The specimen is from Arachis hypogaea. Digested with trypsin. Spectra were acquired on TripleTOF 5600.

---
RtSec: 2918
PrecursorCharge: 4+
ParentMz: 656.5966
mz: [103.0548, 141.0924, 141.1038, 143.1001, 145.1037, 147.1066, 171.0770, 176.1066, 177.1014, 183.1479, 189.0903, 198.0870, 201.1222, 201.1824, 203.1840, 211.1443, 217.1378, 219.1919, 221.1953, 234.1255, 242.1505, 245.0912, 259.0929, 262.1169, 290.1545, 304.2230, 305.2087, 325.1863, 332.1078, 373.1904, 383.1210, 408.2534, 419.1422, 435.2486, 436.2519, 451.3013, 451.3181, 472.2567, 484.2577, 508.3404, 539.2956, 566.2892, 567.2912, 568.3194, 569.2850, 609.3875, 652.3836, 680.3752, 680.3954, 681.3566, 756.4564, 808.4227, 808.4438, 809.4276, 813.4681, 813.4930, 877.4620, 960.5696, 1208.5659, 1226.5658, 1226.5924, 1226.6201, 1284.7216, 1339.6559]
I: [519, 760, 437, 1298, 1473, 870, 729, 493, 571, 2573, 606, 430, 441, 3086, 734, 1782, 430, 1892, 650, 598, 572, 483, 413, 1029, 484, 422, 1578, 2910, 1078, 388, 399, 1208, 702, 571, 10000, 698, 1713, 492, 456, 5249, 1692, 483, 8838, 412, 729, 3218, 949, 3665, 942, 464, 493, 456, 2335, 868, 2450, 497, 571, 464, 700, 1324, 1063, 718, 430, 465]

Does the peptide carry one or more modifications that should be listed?
Yes, as follows: an iTRAQ 8-plex tag on the N-terminus and an iTRAQ 8-plex tag on K18.

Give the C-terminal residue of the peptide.
K, lysine.

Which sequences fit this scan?
* (+304.21)-MMLQSTDDLPLNFGFTGK(+304.21) [99%]

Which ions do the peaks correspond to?
b1+ at 436.2519; b2+ at 567.2912; y2+ at 508.3404; b3+ at 680.3752; y3+ at 609.3875; int PLN at 325.1863; int LP-CO at 183.1479; y5+ at 813.4681; b4+ at 808.4438; int LP at 211.1443; y1+ at 451.3181; a2+ at 539.2956; b8+ at 1226.5658; a1+ at 408.2534; int TDD at 332.1078; int NF at 262.1169; a3+ at 652.3836; int STDD at 419.1422; b8-H2O+ at 1208.5659; int NF-CO at 234.1255; int LQ at 242.1505; b5-H2O+ at 877.4620; y4+ at 756.4564; y6-NH3++ at 472.2567; b9+ at 1339.6559; y9+ at 1284.7216; int MLQ at 373.1904

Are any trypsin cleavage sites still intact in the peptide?
There are none.

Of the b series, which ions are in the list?
b1, b2, b3, b4, b8 and b9.

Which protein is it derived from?
urease (Ahy_A10g050566, A0A445B9Q6), residues 503 to 520 (shared; other genes: 1).